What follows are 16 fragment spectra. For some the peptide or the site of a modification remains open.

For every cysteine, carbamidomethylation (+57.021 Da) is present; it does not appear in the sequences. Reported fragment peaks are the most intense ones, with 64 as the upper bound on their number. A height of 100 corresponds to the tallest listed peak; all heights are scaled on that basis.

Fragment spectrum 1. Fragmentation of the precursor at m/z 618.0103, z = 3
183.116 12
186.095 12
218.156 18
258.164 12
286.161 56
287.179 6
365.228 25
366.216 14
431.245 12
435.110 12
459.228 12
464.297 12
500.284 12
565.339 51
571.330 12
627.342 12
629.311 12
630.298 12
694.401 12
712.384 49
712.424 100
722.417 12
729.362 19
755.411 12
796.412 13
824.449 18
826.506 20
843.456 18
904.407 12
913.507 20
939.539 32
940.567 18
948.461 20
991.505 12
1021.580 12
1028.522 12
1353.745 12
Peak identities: -
Suggested sequence: none found
Observed mass: 1851.009 Da

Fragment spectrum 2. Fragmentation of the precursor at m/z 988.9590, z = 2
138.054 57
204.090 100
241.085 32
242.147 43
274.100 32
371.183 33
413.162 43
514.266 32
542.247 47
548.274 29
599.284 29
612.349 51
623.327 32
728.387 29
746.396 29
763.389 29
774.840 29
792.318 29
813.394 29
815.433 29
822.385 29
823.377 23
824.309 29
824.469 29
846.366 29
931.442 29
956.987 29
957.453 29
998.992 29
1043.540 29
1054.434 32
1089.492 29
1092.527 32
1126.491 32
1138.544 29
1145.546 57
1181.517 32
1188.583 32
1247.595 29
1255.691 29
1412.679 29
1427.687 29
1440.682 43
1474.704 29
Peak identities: -
Suggested sequence: unassigned
Observed mass: 1975.903 Da

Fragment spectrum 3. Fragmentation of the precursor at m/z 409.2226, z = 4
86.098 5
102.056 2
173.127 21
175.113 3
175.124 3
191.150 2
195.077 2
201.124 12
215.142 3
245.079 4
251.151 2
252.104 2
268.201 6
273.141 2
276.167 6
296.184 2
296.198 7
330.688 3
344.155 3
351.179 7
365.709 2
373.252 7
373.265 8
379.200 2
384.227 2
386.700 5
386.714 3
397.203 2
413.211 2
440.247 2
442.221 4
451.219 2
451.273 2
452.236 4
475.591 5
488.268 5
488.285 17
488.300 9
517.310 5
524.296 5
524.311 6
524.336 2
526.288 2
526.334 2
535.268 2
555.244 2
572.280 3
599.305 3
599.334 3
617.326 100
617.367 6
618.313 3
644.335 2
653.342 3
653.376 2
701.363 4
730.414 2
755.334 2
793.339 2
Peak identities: -
Suggested sequence: unidentified
Observed mass: 1632.861 Da

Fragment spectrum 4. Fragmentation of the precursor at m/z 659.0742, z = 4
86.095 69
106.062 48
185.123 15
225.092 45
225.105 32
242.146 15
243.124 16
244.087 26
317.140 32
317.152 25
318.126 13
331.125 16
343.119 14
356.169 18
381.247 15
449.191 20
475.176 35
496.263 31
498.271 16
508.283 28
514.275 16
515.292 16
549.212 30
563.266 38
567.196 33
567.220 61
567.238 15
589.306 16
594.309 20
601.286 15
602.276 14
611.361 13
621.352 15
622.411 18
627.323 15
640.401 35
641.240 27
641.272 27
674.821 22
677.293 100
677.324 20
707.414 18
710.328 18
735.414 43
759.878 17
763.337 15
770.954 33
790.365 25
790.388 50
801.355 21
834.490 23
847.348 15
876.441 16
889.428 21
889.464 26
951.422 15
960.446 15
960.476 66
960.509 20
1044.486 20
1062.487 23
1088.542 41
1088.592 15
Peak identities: -
Suggested sequence: no peptide assigned
Observed mass: 2632.268 Da

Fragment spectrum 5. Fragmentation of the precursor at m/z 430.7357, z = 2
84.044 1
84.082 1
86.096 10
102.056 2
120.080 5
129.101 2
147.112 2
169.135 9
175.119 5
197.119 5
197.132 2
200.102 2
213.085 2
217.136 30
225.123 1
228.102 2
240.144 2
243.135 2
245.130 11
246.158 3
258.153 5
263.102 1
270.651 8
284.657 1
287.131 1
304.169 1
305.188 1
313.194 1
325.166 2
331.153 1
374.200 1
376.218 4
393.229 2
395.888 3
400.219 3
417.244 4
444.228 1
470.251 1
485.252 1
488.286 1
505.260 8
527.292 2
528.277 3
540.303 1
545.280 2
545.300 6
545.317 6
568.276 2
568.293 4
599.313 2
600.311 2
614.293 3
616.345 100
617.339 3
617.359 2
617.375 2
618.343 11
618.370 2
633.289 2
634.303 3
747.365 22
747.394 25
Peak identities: imm(E-H2O) 84.04 | imm(L/I) 86.10 | imm(E) 102.06 | y1+ 175.12 | internal-AQ 200.10 | a2+ 217.14 | internal-IE-H2O 225.12 | internal-IE 243.14 | b2+ 245.13 | y2-NH3+ 287.13 | y6++ 374.20 | y3-NH3+ 400.22 | y3+ 417.24 | b4+ 444.23 | y4-H2O+ 527.29 | y4-NH3+ 528.28 | y4+ 545.30 | y5-NH3+ 599.31 | y5+ 616.35 | y6+ 747.39
Suggested sequence: IMAQIER
Certainty: 85%
PTMs: none
Intensity explained: 59%
Observed mass: 859.457 Da
Order taken from the database: I5-E6

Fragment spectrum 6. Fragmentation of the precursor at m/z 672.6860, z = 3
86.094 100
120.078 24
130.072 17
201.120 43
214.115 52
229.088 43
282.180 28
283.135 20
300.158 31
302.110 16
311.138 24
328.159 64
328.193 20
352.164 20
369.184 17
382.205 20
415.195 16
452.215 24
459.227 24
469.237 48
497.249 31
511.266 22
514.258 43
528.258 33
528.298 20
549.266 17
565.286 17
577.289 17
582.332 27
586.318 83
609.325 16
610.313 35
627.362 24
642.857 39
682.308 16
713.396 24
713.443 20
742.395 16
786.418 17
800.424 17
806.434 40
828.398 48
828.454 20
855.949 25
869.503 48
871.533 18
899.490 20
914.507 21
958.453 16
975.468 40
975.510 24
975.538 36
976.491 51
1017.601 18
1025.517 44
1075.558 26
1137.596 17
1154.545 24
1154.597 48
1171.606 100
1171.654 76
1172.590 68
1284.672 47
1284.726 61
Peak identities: -
Suggested sequence: no reliable match
Observed mass: 2015.036 Da

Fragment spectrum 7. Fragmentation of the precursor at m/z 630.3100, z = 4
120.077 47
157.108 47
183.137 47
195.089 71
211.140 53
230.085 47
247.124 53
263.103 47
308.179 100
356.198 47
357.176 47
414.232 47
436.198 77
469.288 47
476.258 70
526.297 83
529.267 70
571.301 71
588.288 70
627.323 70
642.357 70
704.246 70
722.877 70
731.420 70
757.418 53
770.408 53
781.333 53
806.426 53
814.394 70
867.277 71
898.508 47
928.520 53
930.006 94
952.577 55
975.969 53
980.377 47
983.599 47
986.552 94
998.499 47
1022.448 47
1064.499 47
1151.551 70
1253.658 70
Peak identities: -
Suggested sequence: unassigned
Observed mass: 2517.211 Da

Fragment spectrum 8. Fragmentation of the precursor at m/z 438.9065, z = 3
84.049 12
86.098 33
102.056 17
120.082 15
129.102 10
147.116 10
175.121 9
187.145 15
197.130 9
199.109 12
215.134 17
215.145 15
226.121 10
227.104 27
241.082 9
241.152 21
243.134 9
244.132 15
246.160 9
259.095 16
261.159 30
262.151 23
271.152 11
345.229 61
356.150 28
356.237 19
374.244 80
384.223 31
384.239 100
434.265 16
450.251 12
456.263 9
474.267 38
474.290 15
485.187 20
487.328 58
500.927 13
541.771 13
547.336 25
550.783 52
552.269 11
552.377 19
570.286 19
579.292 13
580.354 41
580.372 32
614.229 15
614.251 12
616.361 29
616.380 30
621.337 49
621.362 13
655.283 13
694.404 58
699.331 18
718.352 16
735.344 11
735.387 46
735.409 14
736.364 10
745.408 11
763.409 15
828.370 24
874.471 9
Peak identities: -
Suggested sequence: unknown
Observed mass: 1313.698 Da

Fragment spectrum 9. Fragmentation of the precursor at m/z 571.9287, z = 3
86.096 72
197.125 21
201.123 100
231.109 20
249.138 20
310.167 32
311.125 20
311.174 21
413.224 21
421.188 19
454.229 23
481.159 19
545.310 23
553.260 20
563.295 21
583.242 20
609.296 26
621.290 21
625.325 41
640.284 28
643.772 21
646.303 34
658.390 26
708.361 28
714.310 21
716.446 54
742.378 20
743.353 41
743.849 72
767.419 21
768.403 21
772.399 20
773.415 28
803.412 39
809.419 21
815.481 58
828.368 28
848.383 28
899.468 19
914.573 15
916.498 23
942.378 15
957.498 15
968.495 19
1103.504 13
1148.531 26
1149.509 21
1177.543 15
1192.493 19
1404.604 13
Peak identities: -
Suggested sequence: no reliable match
Observed mass: 1712.764 Da

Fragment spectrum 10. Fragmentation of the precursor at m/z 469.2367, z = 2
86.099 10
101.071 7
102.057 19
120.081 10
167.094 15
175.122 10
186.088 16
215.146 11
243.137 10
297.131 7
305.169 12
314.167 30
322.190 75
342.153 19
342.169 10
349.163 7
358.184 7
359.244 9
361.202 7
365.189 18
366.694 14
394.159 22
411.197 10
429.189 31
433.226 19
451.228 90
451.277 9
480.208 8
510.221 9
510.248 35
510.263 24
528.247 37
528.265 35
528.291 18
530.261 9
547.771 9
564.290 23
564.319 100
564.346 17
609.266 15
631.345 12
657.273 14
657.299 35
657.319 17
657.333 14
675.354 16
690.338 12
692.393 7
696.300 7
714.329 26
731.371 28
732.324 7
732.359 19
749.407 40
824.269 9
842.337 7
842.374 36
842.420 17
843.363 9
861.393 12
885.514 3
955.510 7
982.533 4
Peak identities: -
Suggested sequence: unknown
Observed mass: 936.459 Da

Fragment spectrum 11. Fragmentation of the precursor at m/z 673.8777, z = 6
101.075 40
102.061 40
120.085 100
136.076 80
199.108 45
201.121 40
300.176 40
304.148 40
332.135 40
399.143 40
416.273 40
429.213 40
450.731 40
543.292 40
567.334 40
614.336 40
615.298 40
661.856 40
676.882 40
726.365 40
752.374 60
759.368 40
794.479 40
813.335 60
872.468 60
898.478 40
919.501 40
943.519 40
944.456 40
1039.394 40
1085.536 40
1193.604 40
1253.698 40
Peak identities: -
Suggested sequence: none found
Observed mass: 4037.223 Da

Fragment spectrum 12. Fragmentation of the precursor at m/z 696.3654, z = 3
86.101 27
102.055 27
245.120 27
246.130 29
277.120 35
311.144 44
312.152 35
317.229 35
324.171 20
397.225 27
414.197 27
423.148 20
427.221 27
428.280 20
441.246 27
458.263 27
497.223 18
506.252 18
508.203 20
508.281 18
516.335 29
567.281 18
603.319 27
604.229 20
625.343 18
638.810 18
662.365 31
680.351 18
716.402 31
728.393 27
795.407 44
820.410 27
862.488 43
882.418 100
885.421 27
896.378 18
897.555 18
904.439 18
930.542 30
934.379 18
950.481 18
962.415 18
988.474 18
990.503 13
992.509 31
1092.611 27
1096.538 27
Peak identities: imm(E) 102.06 | y6+ 680.35 | b7+ 862.49 | y8+ 882.42 | y10+ 1096.54
Suggested sequence: KLLCTVFETLSDFESGLK
Certainty: 55%
Observed mass: 2086.074 Da

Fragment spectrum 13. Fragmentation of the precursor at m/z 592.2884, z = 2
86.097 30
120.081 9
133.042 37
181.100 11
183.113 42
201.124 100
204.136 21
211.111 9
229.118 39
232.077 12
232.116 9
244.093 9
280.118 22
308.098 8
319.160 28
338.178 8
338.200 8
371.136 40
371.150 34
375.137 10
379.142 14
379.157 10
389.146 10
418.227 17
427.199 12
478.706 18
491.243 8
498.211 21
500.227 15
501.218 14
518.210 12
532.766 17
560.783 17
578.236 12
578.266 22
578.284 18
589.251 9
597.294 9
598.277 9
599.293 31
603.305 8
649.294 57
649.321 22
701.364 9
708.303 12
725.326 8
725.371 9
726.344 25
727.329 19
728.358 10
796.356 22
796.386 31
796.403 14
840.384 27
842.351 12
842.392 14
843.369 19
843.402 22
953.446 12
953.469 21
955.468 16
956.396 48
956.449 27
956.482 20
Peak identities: -
Suggested sequence: none found
Observed mass: 1182.562 Da

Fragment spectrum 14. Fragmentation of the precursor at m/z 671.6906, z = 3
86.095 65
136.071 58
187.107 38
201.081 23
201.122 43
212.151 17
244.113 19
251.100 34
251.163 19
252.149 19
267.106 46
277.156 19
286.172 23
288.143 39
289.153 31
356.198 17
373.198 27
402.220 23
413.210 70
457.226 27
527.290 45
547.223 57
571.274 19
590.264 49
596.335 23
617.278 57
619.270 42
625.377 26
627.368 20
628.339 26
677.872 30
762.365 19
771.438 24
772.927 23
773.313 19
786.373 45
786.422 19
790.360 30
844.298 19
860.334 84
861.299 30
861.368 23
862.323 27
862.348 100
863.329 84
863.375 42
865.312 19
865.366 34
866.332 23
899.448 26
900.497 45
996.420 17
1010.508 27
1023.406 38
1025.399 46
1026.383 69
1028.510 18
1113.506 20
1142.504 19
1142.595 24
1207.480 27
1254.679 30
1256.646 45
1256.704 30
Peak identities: -
Suggested sequence: not identified
Observed mass: 2012.050 Da

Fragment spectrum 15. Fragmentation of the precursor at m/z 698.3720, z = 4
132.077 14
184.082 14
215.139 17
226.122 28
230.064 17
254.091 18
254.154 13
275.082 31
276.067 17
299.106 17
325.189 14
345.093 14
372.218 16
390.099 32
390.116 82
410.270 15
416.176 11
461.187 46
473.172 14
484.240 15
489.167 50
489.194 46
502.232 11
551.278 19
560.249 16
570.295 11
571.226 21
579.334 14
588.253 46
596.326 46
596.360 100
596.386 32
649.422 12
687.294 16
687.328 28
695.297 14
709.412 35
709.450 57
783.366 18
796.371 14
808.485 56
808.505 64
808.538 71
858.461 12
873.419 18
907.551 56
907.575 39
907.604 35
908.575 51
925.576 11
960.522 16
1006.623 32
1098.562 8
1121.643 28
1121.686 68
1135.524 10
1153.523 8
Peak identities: -
Suggested sequence: no reliable match
Observed mass: 2789.459 Da

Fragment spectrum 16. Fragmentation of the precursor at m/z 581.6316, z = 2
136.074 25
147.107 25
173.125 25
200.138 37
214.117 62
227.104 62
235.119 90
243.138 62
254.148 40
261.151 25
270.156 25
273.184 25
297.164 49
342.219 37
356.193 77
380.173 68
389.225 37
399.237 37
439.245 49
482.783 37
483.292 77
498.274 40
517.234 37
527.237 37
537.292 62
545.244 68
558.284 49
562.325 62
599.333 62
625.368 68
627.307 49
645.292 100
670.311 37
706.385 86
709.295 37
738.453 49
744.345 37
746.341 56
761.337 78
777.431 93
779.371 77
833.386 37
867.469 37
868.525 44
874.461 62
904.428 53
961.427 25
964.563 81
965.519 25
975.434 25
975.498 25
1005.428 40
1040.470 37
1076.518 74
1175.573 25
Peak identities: -
Suggested sequence: no peptide assigned
Observed mass: 1161.249 Da

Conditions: Taxonomy: Homo sapiens. iPSC (585A1) protein digest analysed without prefractionation on a 2-m monolithic silica C18 capillary column, TripleTOF 5600; searched with ProteinPilot, X!Tandem and Comet against UniProt/Swiss-Prot human, 1% FDR. The peptides result from digestion with trypsin. The data come from TripleTOF 5600.